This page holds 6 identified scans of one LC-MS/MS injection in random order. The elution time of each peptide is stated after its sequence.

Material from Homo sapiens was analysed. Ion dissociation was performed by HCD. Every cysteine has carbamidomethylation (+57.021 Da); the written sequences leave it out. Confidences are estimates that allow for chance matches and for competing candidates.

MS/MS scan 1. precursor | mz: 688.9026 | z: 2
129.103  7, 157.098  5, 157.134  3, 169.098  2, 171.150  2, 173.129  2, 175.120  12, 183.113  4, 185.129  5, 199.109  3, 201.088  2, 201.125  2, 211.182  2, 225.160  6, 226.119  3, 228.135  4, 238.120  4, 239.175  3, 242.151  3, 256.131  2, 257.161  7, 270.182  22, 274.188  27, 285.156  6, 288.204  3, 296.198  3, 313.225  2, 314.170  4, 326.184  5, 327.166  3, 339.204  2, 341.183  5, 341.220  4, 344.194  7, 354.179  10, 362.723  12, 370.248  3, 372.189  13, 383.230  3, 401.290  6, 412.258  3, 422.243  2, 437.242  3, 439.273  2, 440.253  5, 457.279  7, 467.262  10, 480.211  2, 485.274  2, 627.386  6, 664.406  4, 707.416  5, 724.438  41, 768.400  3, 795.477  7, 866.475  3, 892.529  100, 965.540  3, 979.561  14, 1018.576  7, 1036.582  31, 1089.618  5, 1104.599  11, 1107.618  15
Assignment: GVIAGSPAPPELIR
Confidence: 0.99
Explained peaks:
y1	175.120
y2	288.204
y3	401.290
y5	627.386
y6	724.438
y7	795.477
y8	892.529
y9	979.561
y10	1036.582
y11	1107.618
b2	157.098
b3	270.182
b4	341.220
b6	485.274
y6-NH3	707.416
y10-H2O	1018.576
y11-H2O	1089.618
b6-H2O	467.262
a2	129.103
a4	313.225
a6	457.279
internal IA-CO	157.134
internal PA	169.098
internal IA	185.129
internal SPA-H2O	238.120
internal IAG	242.151
internal SPA	256.131
internal PPEL	437.242
Elution time: 52.0 minutes

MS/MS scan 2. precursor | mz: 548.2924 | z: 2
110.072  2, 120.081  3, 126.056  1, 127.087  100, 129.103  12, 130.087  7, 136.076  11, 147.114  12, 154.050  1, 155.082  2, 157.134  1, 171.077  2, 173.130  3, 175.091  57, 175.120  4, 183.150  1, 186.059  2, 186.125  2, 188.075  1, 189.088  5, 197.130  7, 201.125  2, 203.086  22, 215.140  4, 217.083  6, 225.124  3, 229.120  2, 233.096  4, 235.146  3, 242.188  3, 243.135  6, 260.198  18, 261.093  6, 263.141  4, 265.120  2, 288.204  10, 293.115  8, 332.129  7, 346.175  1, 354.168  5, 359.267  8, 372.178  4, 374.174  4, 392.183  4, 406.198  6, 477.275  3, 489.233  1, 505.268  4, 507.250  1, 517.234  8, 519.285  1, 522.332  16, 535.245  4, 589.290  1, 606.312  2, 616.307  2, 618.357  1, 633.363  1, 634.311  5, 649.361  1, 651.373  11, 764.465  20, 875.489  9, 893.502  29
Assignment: AMELEYVLK
Confidence: 0.99
Explained peaks:
y1	147.114
y2	260.198
y3	359.267
y4	522.332
y5	651.373
y6	764.465
y7	893.502
b2	203.086
b3	332.129
y1-H2O	129.103
y1-NH3	130.087
y2-H2O	242.188
y5-H2O	633.363
y7-H2O	875.489
a2	175.091
internal EL-CO	215.140
internal EL-H2O	225.124
internal ME-CO	233.096
internal YV-CO	235.146
internal EL	243.135
internal ME	261.093
internal YV	263.141
internal EY-CO	265.120
internal EY	293.115
internal ELE-H2O	354.168
internal ELE	372.178
internal MEL	374.174
internal EYV	392.183
internal LEY	406.198
internal LEYV	505.268
internal ELEY	535.245
imm(Y)	136.076
Elution time: 58.5 minutes

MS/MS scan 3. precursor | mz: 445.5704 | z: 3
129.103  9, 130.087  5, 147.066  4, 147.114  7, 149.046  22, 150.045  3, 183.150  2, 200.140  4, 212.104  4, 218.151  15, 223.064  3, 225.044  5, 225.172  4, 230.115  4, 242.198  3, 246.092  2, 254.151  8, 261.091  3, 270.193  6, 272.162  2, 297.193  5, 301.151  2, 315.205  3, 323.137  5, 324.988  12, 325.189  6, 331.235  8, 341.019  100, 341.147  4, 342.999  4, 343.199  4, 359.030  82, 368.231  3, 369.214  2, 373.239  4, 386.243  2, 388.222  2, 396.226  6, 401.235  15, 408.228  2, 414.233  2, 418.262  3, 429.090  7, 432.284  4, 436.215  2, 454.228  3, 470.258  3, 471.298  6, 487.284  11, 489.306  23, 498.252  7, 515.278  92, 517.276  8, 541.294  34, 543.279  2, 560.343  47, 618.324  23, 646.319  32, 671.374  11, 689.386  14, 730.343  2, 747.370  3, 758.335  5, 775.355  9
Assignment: RIMNMEAGTLAK
Confidence: 0.99
Explained peaks:
y1	147.114
y2	218.151
y3	331.235
y4	432.284
y5	489.306
y6	560.343
y7	689.386
b2	270.193
b3	401.235
b4	515.278
b5	646.319
b6	775.355
y1-H2O	129.103
y1-NH3	130.087
y2-H2O	200.140
y5-H2O	471.298
y6-NH3^2+	272.162
y7-H2O	671.374
b4-NH3	498.252
b6-NH3	758.335
a2	242.198
a3	373.239
a4	487.284
a5	618.324
a6	747.370
internal AGT-H2O	212.104
internal AGT	230.115
internal MN	246.092
internal ME	261.091
internal AGTL	343.199
Elution time: 40.1 minutes

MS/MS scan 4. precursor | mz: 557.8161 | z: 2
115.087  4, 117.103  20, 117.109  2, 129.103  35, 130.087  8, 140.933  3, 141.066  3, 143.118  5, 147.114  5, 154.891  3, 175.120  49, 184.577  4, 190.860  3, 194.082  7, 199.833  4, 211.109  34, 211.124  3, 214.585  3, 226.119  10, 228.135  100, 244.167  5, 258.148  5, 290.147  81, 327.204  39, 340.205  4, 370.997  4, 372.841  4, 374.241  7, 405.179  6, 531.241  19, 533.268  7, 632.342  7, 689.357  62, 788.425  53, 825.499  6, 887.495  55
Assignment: VQVVGVKDDR
Confidence: 0.99
Explained peaks:
y1	175.120
y2	290.147
y3	405.179
y4	533.268
y5	632.342
y6	689.357
y7	788.425
y8	887.495
b2	228.135
b3	327.204
b8	825.499
b2-NH3	211.109
Elution time: 29.6 minutes

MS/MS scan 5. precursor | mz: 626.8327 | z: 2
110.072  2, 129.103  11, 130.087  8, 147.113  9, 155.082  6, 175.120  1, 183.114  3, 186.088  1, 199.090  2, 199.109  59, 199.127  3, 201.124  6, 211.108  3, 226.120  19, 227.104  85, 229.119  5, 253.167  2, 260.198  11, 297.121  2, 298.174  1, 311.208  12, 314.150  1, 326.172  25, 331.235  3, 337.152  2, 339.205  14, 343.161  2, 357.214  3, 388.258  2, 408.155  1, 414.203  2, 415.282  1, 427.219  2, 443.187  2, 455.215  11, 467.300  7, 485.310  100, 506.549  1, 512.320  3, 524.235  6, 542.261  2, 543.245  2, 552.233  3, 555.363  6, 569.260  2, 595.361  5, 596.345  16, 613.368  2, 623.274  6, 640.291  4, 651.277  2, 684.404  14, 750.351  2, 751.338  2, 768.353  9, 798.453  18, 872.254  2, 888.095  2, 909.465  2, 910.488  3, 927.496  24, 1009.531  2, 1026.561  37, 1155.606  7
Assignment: PEVENAQPGALK
Confidence: 0.99
Explained peaks:
y1	147.113
y2	260.198
y3	331.235
y4	388.258
y5	485.310
y6	613.368
y7	684.404
y8	798.453
y9	927.496
y10	1026.561
y11	1155.606
b2	227.104
b3	326.172
b4	455.215
b5	569.260
b6	640.291
b7	768.353
y1-H2O	129.103
y1-NH3	130.087
y6-NH3	596.345
y10-NH3	1009.531
b5-NH3	552.233
b6-NH3	623.274
b7-H2O	750.351
a2	199.109
a3	298.174
a4	427.219
internal PG	155.082
internal NA	186.088
internal EV-CO	201.124
internal EV-H2O	211.108
internal QP	226.120
internal EV	229.119
internal NAQ	314.150
internal PGAL	339.205
internal VEN	343.161
internal VENA	414.203
internal ENAQ	443.187
Elution time: 32.7 minutes

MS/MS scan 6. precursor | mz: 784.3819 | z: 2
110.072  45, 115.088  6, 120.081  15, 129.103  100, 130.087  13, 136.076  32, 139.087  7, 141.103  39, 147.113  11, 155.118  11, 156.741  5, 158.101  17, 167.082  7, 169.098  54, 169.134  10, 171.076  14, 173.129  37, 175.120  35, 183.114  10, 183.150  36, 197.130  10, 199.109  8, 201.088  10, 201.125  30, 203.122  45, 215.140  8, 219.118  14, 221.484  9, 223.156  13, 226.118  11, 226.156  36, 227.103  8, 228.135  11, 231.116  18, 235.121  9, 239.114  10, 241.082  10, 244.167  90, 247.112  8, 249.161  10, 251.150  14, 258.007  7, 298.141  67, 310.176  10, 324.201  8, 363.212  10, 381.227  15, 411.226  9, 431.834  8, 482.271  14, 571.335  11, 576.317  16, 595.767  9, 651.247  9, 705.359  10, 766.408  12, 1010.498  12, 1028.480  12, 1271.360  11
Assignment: PAELEDFFHTHPK
Confidence: 0.99
Explained peaks:
y1	147.113
y2	244.167
y3	381.227
y4	482.271
y6	766.408
b2	169.098
b3	298.141
b4	411.226
y1-H2O	129.103
y1-NH3	130.087
y2-H2O	226.156
y8-H2O	1010.498
a2	141.103
imm(H)	110.072
imm(F)	120.081
Elution time: 61.8 minutes